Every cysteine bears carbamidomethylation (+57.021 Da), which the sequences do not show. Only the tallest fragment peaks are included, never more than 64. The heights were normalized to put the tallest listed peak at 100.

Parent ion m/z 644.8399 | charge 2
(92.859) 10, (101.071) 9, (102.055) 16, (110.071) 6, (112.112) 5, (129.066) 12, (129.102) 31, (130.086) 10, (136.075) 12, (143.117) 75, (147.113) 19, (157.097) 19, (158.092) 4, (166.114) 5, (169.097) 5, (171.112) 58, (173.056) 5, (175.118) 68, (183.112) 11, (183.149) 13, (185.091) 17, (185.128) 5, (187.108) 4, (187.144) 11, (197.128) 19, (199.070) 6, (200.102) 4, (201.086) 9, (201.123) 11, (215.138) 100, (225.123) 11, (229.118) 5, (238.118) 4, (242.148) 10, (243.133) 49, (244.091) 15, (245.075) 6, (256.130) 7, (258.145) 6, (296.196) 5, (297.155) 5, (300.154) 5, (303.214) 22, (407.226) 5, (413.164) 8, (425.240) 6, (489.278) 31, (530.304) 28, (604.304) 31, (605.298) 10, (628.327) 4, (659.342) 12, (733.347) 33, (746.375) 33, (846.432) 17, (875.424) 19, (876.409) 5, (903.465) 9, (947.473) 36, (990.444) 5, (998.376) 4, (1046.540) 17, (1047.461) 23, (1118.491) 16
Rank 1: EIVTLEN[Deamidated]GEKR 0.99
Calculated mass: 1287.6670 Da
Mass error: -1.4 ppm
Bond coverage: 8 of 10
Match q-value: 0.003
Measured neutral mass: 1287.665 Da
Order taken from the database: E1-I2, G8-E9
Matched peaks:
| m/z | ion |
|---|---|
| 102.055 | a1 |
| 158.092 | y1-NH3 |
| 173.056 | int(N[Deamidated]G) |
| 175.118 | y1 |
| 183.112 | int(VT-H2O) |
| 201.123 | int(VT) |
| 215.138 | a2 |
| 225.123 | b2-H2O |
| 243.133 | b2 |
| 245.075 | int(EN[Deamidated]) |
| 258.145 | int(EK) |
| 303.214 | y2 |
| 425.240 | b4-H2O |
| 489.278 | y4 |
| 604.304 | y5 |
| 733.347 | y6 |
| 846.432 | y7 |
| 947.473 | y8 |
| 1046.540 | y9 |

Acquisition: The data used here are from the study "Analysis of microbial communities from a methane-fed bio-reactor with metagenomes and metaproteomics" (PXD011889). The sample: organism: bioreactor microbial community (Methylocystis, Pseudoxanthomonas, Meiothermus); treatment: methane with selenate as electron acceptor. Proteolytic enzyme: trypsin. Which instrument and fragmentation? Q Exactive Plus and HCD.